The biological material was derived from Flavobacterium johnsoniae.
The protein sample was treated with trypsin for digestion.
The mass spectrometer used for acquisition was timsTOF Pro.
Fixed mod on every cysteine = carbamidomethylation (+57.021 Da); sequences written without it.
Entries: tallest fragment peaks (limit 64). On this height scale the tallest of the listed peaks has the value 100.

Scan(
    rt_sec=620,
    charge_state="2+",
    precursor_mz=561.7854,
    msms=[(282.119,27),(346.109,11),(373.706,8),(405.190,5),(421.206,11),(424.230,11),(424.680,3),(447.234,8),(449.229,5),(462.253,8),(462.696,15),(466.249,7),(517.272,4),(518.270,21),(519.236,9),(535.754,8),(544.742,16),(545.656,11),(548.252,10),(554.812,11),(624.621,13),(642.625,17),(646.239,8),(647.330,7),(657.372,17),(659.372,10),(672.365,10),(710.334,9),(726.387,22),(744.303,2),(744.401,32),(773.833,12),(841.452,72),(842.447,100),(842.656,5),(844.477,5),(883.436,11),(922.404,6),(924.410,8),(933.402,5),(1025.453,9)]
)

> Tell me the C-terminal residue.
Arginine, symbol R.

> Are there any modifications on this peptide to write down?
No reportable modification.

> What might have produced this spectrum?
SGHPSPLSANR
P(correct): 99%

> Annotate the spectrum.
447.234 y4, 657.372 y6 +PL, 744.401 y7 +S, 841.452 y8 +P, 518.270 y10++ +GH, 282.119 b3 +SGH, 726.387 y7-H2O

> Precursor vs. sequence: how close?
The error is -1.4 ppm, given a calculated m/z of 561.7862.

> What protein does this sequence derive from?
Uracil-DNA glycosylase (ung, A5FFT1), residues 185 to 195.

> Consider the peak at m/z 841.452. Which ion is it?
The peak at m/z 841.452 is y8: the last 8 residues (PSPLSANR), charge 1+.

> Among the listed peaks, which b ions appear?
b3.